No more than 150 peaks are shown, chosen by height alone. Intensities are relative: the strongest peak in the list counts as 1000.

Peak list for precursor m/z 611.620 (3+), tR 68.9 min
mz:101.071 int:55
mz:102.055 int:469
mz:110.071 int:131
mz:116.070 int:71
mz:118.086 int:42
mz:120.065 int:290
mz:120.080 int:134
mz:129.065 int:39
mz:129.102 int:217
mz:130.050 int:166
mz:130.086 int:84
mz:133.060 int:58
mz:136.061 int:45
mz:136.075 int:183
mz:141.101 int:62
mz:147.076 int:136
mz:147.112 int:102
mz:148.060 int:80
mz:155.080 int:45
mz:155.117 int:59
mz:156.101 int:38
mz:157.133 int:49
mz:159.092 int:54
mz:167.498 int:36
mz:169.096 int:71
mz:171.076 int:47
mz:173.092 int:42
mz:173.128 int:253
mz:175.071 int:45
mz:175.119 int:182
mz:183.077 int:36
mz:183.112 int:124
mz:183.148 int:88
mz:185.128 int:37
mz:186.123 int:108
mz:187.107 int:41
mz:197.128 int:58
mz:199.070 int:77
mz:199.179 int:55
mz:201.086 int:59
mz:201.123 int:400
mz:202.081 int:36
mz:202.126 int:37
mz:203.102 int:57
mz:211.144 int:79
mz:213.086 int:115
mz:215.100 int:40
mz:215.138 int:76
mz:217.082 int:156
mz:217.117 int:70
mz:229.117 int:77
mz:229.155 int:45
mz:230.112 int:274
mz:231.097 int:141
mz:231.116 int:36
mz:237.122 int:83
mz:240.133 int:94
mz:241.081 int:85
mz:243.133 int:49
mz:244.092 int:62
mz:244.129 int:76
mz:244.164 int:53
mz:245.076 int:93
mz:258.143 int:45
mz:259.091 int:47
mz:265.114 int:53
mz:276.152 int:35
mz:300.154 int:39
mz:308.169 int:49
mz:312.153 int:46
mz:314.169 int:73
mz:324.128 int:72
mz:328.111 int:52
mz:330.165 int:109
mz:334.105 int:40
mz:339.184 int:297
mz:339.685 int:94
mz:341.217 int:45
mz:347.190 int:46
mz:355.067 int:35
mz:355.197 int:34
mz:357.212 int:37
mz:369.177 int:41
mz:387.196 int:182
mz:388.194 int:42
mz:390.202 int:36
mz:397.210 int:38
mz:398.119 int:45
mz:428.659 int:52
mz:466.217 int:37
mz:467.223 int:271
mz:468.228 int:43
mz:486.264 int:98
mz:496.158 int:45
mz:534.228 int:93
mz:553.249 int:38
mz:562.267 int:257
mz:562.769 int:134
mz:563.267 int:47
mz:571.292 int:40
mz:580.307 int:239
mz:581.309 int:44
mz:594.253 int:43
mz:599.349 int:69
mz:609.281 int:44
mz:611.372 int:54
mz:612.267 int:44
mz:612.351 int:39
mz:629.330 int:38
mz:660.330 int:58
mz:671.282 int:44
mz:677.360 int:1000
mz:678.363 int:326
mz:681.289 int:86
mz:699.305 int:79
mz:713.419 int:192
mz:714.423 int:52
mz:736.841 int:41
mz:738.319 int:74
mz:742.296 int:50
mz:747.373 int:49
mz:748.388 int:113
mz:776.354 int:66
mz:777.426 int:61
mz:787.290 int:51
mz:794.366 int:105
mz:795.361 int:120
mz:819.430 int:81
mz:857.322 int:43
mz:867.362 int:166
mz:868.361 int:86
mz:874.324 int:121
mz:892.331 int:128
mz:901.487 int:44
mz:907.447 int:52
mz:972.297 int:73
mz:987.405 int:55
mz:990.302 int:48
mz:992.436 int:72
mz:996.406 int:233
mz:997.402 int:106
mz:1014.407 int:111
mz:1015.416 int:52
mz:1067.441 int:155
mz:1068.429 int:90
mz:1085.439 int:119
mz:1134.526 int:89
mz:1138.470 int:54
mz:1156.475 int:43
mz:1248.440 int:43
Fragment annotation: 175.119 -> y1; 467.223 -> y3; 580.307 -> y4; 677.360 -> y5; 339.184 -> y5++; 748.388 -> y6; 819.430 -> y7; 1134.526 -> y10; 229.117 -> b2; 699.305 -> b6; 1014.407 -> b9; 1085.439 -> b10; 1156.475 -> b11; 660.330 -> y5-NH3; 736.841 -> y13-NH3++; 794.366 -> y14-NH3++; 534.228 -> b5-H2O; 681.289 -> b6-H2O; 738.319 -> b7-H2O; 867.362 -> b8-H2O; 996.406 -> b9-H2O; 1067.441 -> b10-H2O; 1138.470 -> b11-H2O; 102.055 -> a1; 201.123 -> a2; 141.101 -> internal AP-CO; 169.096 -> internal AP; 173.092 -> internal EA-CO; 183.077 -> internal EA-H2O; 183.148 -> internal PL-CO; 187.107 -> internal VD-CO; 201.086 -> internal EA; 211.144 -> internal PL; 215.100 -> internal VD; 231.097 -> internal EE-CO; 240.133 -> internal AAP; 241.081 -> internal EE-H2O; 259.091 -> internal EE; 324.128 -> internal DAH; 369.177 -> internal EAAP; 110.071 -> imm. H; 120.080 -> imm. F; 136.075 -> imm. Y; 202.126 -> a2 13C; 339.685 -> y5++ 13C; 468.228 -> y3 13C; 581.309 -> y4 13C; 678.363 -> y5 13C; 868.361 -> b8-H2O 13C; 997.402 -> b9-H2O 13C; 1015.416 -> b9 13C
Candidate peptides:
1. EVDAHFGEEAAPLYER (99%)
Chemical formula: C81H117N21O28; Calculated mass: 1831.8377 Da; Intensity explained: 48%; Bonds covered: 8 of 15; From protein: PqqD family protein (GXM18_09715, A0ABX6J6L6); Position in protein: 84-99; Protein's organism: Blautia producta; Order not shown by the fragments: E1-V2, D3-F6, G7-E9, Y14-E15

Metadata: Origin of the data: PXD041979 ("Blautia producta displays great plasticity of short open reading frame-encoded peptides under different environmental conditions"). The material is from Blautia producta ATCC 27340 = DSM 2950. enzyme=trypsin. Acquired with HCD fragmentation.